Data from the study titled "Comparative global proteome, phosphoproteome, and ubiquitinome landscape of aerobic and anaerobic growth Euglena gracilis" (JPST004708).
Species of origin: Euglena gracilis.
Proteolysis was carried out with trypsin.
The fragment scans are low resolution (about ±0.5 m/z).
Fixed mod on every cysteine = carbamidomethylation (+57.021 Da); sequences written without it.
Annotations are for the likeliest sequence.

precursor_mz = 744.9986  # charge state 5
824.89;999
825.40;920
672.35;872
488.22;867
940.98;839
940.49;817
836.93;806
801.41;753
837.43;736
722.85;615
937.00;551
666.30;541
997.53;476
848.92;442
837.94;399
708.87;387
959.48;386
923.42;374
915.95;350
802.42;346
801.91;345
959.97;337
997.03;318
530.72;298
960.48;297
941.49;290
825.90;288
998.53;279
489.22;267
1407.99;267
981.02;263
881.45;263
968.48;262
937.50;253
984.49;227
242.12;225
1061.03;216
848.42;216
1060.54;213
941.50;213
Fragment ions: b15(2+) 824.89, y6 or b6 672.35, y4 488.22, y15(2+) 836.93, y14(2+) 801.41, b13(2+) 722.85, y17(2+) 937.00, b12(2+) 666.30, b18-H2O(2+) 959.48, b8 923.42, b17-H2O(2+) 915.95, b9(2+) 530.72, y4 13C 489.22, y18(2+) 981.02, b16(2+) 881.45, b18(2+) 968.48, b27(3+) 984.49, b20(2+) 1061.03
Best candidate: DAESRLNHHLSALFGLSSLAWSGHLIHVAIPESR (90%)
Elemental formula: C166H258N50O48
Theoretical neutral mass: 3719.9285 Da
Intensity explained: 50%
Bonds covered: 12 of 33
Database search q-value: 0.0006
Observed mass: 3719.957 Da
Stretches of unproven order: D1-H8, L10-A12, F14-G15, W21-H27, V28-I30, P31-R34